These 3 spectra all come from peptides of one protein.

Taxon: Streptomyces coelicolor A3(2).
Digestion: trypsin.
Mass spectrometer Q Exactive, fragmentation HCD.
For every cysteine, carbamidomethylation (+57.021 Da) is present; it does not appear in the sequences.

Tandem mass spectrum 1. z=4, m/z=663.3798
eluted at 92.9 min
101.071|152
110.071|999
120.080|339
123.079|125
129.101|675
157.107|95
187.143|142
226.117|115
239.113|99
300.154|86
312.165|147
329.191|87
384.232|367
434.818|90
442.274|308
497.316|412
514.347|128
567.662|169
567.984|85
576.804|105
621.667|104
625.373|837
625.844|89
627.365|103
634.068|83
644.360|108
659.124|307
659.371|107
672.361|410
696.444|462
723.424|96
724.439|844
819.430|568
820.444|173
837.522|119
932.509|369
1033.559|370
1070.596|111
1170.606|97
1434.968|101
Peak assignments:
imm. H	110.071
b6	724.439
b5	625.373
y7	819.430
a6	696.444
b4	497.316
y6	672.361
y9	1033.559
y8	932.509
b3	384.232
imm. F	120.080
y4	442.274
precursor-NH3 4+	659.124
imm. Q	101.071
y3-NH3	312.165
b7	837.522
precursor-NH3 4+ isotope	659.371
y10-H2O 2+	576.804
internal HT	239.113
y10	1170.606
y1-H2O	157.107
y3	329.191
internal EIG	300.154
Possible identities:
1. RQVLQVITDKSIVHTLFTEIGPR (99%)

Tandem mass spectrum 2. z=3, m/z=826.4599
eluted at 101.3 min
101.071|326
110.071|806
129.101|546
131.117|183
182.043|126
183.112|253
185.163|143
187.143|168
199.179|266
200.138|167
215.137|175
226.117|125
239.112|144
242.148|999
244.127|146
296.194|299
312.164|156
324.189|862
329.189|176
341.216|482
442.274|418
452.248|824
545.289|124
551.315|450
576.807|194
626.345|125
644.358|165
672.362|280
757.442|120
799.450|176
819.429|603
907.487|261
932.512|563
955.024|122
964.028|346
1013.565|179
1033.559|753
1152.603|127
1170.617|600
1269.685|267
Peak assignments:
internal LQ	242.148
b3	324.189
b4	452.248
imm. H	110.071
y9	1033.559
y7	819.429
y10	1170.617
y8	932.512
internal VLQ	341.216
b5	551.315
y4	442.274
y17 2+	964.028
imm. Q	101.071
a3	296.194
y6	672.362
y11	1269.685
y16 2+	907.487
a2	183.112
y10-H2O 2+	576.807
y18 2+	1013.565
y3	329.189
y14 2+	799.450
internal IT	215.137
internal IT-CO	187.143
y3-NH3	312.164
internal DK	244.127
internal HT	239.112
y10-H2O	1152.603
y11-H2O 2+	626.345
y17-H2O 2+	955.024
Possible identities:
1. (pyro)-QVLQVITDKSIVHTLFTEIGPR (99%)

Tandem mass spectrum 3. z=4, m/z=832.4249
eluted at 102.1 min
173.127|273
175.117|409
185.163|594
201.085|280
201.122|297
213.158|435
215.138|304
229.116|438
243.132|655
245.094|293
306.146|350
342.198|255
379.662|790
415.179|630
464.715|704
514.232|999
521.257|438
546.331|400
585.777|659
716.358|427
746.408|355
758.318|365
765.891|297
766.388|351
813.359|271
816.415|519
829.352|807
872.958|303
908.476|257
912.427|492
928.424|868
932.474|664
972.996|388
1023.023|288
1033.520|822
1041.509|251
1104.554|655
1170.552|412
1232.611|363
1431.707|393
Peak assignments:
b5	514.232
b9	928.424
y10	1033.520
b8	829.352
b7 2+	379.662
b9 2+	464.715
y9	932.474
b11 2+	585.777
y11	1104.554
internal IE	243.132
b8 2+	415.179
internal VI-CO	185.163
y16 2+	816.415
b10 2+	521.257
internal VE	229.116
internal VI	213.158
y14 2+	716.358
b11	1170.552
y1	175.117
y5	546.331
y14	1431.707
y19 2+	972.996
b7	758.318
y12	1232.611
y7	746.408
y15 2+ isotope	766.388
b6 2+	306.146
internal LT	215.138
y17 2+	872.958
internal TV	201.122
y15 2+	765.891
internal PM(ox)	245.094
internal EA	201.085
internal TV-CO	173.127
y18 2+	908.476
internal VIE	342.198
b10	1041.509
Possible identities:
1. RGDNAPM(ox)AVIELVEALTVAQQATGEAEAATKR (99%)

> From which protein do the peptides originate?
Large ribosomal subunit protein bL17 (rplQ, O86775).

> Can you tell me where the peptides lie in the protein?
RQVLQVITDKSIVHTLFTEIGPR (64-86), QVLQVITDKSIVHTLFTEIGPR (65-86), RGDNAPMAVIELVEALTVAQQATGEAEAATKR (104-135).

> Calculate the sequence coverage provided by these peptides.
Coverage 33% (55/168 residues).